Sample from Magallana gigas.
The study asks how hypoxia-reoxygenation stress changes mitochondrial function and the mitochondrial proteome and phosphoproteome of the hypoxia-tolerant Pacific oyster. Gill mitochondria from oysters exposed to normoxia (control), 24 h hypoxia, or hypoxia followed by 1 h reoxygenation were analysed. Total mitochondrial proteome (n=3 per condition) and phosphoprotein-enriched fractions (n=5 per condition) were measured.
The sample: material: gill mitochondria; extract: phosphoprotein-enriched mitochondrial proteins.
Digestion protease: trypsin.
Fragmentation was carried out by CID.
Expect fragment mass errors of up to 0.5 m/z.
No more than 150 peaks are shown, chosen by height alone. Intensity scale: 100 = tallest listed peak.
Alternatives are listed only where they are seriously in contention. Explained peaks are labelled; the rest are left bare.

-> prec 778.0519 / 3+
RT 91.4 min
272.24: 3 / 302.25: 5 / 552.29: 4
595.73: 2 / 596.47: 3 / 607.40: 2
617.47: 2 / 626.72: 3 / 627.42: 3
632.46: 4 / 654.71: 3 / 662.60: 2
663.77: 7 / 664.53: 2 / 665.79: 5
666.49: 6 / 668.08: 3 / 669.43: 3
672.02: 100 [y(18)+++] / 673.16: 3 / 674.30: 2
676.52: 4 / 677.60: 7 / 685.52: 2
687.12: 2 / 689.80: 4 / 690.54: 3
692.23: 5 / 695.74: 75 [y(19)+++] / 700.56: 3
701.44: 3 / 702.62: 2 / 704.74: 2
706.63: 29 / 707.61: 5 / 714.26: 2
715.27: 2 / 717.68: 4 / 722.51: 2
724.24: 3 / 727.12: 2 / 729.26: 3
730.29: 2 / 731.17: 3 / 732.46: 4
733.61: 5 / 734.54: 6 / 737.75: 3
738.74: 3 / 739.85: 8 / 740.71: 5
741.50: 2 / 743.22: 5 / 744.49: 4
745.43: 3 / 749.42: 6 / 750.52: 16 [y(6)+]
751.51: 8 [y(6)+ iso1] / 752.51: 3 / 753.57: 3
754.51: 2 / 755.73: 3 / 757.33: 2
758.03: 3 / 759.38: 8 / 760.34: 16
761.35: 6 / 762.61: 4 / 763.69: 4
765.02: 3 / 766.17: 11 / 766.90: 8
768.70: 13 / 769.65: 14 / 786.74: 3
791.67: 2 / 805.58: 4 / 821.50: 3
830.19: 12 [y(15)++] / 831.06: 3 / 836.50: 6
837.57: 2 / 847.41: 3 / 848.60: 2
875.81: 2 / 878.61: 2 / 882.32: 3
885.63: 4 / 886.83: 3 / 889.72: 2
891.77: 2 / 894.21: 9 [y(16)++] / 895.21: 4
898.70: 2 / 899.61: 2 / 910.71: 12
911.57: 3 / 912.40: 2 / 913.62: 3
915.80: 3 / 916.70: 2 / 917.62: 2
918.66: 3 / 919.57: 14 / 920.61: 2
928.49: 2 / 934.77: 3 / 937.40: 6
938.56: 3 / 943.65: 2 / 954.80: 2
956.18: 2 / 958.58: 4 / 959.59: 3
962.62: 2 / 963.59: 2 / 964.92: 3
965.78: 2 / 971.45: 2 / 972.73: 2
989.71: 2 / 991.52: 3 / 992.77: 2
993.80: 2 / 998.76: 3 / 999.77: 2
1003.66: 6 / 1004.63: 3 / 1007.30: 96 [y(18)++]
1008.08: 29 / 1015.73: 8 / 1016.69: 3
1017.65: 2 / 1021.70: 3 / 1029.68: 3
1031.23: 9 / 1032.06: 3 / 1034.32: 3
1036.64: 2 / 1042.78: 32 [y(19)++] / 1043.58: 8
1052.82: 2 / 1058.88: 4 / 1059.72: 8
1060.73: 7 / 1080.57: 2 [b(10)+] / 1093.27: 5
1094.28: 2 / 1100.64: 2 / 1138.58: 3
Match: FTAPEQSGYVGFANLPNQVHR (very strong)
PTMs: none | Mass error: -2.5 ppm | Intensity explained: 37% | Bond coverage: 6 of 20 | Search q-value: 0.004 | Precursor neutral mass: 2331.134 Da | Residues the ladder does not order: F1-T2, P4-E5, S7-V10, G11-L15, P16-R21